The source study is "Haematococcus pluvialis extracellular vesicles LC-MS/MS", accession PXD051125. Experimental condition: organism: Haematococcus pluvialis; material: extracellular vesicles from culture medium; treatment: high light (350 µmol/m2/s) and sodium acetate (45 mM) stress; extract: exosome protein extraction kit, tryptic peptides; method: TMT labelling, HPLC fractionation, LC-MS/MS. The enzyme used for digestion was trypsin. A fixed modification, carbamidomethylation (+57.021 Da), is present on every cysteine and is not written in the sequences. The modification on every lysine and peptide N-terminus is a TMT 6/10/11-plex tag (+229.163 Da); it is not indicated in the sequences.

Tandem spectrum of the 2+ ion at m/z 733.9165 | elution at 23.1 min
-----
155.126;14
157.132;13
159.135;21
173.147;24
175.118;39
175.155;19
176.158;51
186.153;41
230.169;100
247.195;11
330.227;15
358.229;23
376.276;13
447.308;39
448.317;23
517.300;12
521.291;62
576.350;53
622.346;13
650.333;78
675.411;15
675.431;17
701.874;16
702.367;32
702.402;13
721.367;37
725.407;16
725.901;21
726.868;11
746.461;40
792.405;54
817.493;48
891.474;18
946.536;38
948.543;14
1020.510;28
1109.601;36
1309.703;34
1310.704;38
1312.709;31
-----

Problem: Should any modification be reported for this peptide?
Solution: No, none.

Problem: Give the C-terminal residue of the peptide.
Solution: K, that is, lysine.

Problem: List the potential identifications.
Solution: QYEAAVEAK
Estimated confidence: 99%

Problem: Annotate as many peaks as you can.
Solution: 230.17 = cleaved tag, 358.23 = b(1), 376.28 = y(1), 447.31 = y(2), 521.29 = b(2), 576.35 = y(3), 622.35 = a(3), 650.33 = b(3), 675.43 = y(4), 721.37 = b(4), 725.41 = prec-NH3++, 746.46 = y(5), 792.41 = b(5), 817.49 = y(6), 891.47 = b(6), 946.54 = y(7), 1020.51 = b(7), 1109.60 = y(8)

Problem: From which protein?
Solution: Prohibitin (HaLaN_11026, A0A699ZH08, Haematococcus lacustris), residues 122 to 130.

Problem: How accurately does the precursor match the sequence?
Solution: Calculation gives m/z 733.9164, hence an error of +0.1 ppm.

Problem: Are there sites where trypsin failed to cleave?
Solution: Missed sites: 0.

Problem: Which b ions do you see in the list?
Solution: b1, b2, b3, b4, b5, b6 and b7.